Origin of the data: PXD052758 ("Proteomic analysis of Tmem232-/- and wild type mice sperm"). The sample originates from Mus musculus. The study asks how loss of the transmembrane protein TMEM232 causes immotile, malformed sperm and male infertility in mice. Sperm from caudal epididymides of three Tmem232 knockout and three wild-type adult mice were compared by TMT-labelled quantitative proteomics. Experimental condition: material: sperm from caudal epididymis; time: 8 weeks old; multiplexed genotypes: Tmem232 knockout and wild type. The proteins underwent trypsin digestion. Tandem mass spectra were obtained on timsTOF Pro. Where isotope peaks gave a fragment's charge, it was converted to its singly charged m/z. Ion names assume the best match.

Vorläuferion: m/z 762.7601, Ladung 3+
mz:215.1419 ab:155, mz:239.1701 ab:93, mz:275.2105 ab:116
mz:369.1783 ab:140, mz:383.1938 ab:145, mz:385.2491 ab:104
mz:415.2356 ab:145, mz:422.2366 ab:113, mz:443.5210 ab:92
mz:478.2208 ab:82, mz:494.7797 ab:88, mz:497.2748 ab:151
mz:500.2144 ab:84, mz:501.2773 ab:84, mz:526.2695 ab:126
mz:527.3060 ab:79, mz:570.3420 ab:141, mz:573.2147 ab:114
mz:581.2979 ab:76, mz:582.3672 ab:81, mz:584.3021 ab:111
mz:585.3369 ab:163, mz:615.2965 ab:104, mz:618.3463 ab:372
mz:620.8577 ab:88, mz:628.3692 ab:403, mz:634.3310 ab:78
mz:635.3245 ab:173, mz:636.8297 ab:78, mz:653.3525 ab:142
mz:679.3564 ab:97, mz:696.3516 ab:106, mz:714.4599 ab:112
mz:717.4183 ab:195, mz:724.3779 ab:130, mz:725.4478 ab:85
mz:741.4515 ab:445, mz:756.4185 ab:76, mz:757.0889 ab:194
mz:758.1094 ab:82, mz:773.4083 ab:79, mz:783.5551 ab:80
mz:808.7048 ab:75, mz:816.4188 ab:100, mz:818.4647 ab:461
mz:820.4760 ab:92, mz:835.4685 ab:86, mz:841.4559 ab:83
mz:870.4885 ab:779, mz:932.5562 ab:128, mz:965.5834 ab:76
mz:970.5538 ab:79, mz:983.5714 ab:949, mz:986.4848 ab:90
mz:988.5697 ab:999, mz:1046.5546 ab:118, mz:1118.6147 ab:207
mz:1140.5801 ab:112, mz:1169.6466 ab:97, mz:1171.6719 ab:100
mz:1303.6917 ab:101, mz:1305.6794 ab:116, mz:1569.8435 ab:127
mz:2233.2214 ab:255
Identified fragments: 275.2105: y2, 494.7797: y9^2+, 497.2748: b5-18, 585.3369: b10^2+, 618.3463: y5, 628.3692: b6, 717.4183: y6, 741.4515: b7, 757.0889: precursor-17^3+, 773.4083: y13^2+, 818.4647: y7, 870.4885: b8, 965.5834: b9-18, 970.5538: y9-18, 983.5714: b9, 988.5697: y9, 1169.6466: b10, 1303.6917: y11, 1569.8435: b14
Assignment: KN[+0.9840]GLTLIELWEGLTVDDIKK
Estimated probability: 0.95
Monoisotopic mass: 2285.2519 Da
Intensity explained: 54%
Cleavages seen: 10 of 19
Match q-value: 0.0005
Measured neutral mass: 2285.258 Da
Order taken from the database: K1-L6, G12-L13, D16-I18